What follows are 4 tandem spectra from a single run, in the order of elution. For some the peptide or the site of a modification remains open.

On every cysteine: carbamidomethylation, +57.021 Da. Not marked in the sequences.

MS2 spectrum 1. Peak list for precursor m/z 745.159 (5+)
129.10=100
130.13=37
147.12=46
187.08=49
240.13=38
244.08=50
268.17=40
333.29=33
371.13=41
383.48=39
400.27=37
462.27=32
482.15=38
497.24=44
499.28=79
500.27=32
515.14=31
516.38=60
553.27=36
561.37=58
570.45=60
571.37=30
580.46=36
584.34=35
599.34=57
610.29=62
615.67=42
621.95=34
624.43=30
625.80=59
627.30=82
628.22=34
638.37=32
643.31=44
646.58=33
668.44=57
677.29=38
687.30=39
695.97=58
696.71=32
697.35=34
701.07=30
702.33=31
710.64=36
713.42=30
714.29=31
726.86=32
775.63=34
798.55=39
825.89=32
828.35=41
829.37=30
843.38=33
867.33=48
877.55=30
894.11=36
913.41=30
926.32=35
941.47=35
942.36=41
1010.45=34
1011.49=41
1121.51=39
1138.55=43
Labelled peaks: 147.12: y1 | 333.29: y3 | 462.27: y4 | 499.28: b5 | 500.27: b5 M+1 | 553.27: b10(2+) | 599.34: y5 | 627.30: b6 | 628.22: b6 M+1 | 714.29: y6 | 941.47: y8
Interpretation: KVAAEQPS(+79.97)TLNAESIKGEDSGSADVQSVQDHESVK selected as M+1, probability 45%; KVAAEQPST(+79.97)LNAESIKGEDSGSADVQSVQDHESVK selected as M+1, probability 20%; KVAAEQPSTLNAESIKGEDSGSADVQS(+79.97)VQDHESVK selected as M+1, probability 5%; KVAAEQPSTLNAES(+79.97)IKGEDSGSADVQSVQDHESVK selected as M+1, probability 5%
Precursor neutral mass: 3720.759 Da (M+1 peak)

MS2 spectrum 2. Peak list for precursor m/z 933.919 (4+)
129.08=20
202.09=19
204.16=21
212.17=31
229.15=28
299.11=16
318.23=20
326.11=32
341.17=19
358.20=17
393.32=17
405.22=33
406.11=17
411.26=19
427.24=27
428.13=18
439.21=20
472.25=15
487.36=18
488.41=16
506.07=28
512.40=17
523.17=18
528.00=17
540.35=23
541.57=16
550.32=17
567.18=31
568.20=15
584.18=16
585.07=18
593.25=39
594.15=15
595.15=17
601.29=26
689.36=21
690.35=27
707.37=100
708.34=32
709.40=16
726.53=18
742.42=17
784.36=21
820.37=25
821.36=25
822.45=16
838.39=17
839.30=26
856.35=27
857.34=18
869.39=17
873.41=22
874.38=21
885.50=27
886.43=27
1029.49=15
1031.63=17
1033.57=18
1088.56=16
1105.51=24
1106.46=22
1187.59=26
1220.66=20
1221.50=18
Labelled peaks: 129.08: y1-H2O | 204.16: y2 | 212.17: b2-NH3 | 229.15: b2 | 318.23: y3 | 341.17: b3-NH3 | 358.20: b3 | 405.22: y4 | 472.25: b4 | 506.07: y5 | 584.18: b5-NH3 | 593.25: y6 | 594.15: y6 M+1 | 601.29: b5 | 689.36: y7-H2O | 690.35: y7-NH3 | 707.37: y7 | 708.34: y7 M+1 | 784.36: b7-H2O | 820.37: y8 | 856.35: b8-NH3 | 857.34: b8-NH3 M+1 | 873.41: b8 | 1088.56: y11-NH3 | 1105.51: y11 | 1220.66: y12 | 1221.50: y12 M+1
Interpretation: NNENESNAITPNNIQQDNSVSNDN(+0.98)GNNINSTSNGK, probability 35%; NNENESN(+0.98)AITPNNIQQDNSVSNDNGNNINSTSNGK, probability 15%; NNENESNAITPNNIQQDNSVSNDNGN(+0.98)NINSTSNGK, probability 5%; NNENESNAITPNN(+0.98)IQQDNSVSNDNGNNINSTSNGK, probability 5%
Precursor neutral mass: 3731.647 Da

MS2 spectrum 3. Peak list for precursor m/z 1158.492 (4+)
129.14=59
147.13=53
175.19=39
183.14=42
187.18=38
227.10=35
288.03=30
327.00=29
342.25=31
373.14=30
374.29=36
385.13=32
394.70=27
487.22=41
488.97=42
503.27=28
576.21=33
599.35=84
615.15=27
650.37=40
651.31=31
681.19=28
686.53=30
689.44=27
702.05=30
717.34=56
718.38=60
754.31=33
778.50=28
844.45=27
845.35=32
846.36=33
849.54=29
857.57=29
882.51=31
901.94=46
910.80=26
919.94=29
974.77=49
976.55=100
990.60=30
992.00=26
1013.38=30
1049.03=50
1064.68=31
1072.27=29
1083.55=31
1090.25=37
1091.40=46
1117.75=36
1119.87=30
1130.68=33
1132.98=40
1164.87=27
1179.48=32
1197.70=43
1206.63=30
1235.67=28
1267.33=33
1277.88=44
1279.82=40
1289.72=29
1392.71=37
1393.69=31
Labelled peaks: no assignments
Interpretation: unidentified
Precursor neutral mass: 4629.939 Da

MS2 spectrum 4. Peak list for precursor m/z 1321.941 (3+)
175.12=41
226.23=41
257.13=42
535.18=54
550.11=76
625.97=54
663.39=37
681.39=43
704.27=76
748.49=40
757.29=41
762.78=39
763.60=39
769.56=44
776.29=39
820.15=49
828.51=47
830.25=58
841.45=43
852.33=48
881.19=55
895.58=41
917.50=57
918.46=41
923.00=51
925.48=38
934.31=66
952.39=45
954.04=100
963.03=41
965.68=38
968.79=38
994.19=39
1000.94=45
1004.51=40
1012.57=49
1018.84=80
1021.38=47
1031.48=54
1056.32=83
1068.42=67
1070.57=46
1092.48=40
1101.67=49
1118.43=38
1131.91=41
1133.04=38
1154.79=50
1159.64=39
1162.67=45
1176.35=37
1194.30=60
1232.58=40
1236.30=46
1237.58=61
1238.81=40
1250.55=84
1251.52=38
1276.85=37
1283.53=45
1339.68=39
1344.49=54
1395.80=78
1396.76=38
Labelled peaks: no assignments
Interpretation: unknown
Precursor neutral mass: 3962.801 Da

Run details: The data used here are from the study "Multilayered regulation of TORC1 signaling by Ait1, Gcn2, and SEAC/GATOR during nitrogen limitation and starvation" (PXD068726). The biological material was derived from Saccharomyces cerevisiae. Protease used: trypsin. Measured on Orbitrap Fusion Lumos. MS2 resolution: low (0.5 m/z tolerance).